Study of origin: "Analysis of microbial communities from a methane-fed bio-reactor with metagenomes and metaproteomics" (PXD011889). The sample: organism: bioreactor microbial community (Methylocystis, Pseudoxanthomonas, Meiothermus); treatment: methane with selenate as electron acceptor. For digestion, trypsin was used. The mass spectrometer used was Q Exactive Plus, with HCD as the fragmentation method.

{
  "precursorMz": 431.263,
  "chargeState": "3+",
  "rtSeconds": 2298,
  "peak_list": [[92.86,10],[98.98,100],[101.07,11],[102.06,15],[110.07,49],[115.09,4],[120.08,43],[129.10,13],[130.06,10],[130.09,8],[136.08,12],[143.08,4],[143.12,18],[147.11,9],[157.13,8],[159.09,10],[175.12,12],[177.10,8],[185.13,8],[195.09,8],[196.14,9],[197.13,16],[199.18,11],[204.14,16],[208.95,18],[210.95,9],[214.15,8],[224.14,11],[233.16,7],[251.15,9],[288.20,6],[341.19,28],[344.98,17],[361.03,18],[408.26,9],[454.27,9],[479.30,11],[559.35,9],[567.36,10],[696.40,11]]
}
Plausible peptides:
* QLIAAVELLHGK: near certain
Modifications: none
Matched intensity: 36%
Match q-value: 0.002
Protein match: Peptidase S41 (ctpA, A0A9W6LQM3)
Peak identities: 147.11 (y1), 204.14 (y2), 341.19 (y3), 454.27 (y4), 567.36 (y5), 696.40 (y6), 129.10 (y1-H2O), 130.09 (y1-NH3), 224.14 (b2-H2O), 408.26 (b4-H2O), 479.30 (b5-H2O), 101.07 (a1), 214.15 (a2), 102.06 (imm E), 110.07 (imm H)